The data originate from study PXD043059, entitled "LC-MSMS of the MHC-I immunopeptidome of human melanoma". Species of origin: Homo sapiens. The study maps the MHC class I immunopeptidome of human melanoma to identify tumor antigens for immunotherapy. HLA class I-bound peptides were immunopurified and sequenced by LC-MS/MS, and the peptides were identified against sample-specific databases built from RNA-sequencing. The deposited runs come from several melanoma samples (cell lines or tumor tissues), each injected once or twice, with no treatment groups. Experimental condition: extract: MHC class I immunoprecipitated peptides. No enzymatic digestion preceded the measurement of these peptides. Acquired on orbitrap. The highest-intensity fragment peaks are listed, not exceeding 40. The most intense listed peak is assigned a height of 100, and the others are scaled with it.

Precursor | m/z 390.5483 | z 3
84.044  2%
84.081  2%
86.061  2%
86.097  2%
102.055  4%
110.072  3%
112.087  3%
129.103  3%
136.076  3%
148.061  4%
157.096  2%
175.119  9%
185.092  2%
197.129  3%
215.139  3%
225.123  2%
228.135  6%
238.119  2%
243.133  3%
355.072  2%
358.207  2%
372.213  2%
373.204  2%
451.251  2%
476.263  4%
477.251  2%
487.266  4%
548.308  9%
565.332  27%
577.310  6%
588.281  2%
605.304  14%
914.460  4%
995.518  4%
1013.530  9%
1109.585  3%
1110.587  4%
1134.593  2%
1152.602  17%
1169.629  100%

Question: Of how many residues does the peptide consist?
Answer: 9 residues long.

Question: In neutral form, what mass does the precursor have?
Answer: Mass (neutral) 1168.623 Da, computed as (m/z − 1.00728) × 3.

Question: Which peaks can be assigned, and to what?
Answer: 84.044 -> imm E-H2O; 102.055 -> imm E; 110.072 -> imm H; 112.087 -> imm R-NH3; 136.076 -> imm Y; 175.119 -> y_1; 451.251 -> y_3-NH3; 476.263 -> b_4; 548.308 -> y_4-NH3; 565.332 -> y_4; 577.310 -> a_5; 588.281 -> b_5-NH3; 605.304 -> b_5; 914.460 -> y_7; 995.518 -> b_8; 1013.530 -> y_8; 1169.629 -> precursor

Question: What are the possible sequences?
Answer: RVYGEPHRR - very high